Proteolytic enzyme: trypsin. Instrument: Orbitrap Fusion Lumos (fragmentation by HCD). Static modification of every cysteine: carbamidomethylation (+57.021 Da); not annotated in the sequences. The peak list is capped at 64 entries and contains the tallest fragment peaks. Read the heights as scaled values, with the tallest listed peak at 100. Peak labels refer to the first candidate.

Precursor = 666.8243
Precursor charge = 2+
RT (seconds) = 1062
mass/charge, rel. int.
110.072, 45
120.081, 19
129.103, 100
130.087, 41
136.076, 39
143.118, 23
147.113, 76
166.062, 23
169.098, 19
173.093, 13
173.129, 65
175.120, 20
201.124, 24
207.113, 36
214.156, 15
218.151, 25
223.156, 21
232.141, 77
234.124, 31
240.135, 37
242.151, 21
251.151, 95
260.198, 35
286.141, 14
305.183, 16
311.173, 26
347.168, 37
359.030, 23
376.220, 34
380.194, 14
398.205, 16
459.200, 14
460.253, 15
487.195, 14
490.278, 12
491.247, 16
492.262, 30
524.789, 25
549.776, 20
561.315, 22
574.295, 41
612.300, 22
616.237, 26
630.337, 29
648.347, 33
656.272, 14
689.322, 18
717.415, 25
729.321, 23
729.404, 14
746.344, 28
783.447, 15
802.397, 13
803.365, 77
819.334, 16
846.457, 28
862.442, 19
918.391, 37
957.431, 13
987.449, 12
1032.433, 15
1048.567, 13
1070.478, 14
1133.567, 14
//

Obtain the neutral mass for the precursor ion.
Neutral mass: 1331.634 Da; formula: (m/z − 1.00728) × 2.

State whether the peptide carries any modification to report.
Nope.

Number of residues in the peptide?
Peptide length = 12 residues.

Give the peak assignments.
147.113 = y1 +K | 218.151 = y2 +A | 305.183 = y3 +S | 376.220 = y4 +A | 491.247 = y5 +D | 717.415 = y7 +LI | 846.457 = y8 +E | 492.262 = y9++ +H | 549.776 = y10++ +D | 487.195 = b4 | 616.237 = b5 +E | 729.321 = b6 +L | 957.431 = b8 +ID | 129.103 = y1-H2O | 130.087 = y1-NH3 | 201.124 = y2-NH3 | 207.113 = a2 | 459.200 = a4 | 380.194 = int(HEL) | 110.072 = Imm-H | 136.076 = Imm-Y

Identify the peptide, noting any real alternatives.
AYDHELIDASAK (confidence 99%)

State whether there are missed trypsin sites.
No missed sites.

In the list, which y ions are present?
y1, y2, y3, y4, y5, y7, y8, y9 and y10.

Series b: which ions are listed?
b4, b5, b6 and b8.

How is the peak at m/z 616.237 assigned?
Assignment for m/z 616.237: b5, i.e. the first 5 residues (AYDHE), charge 1+.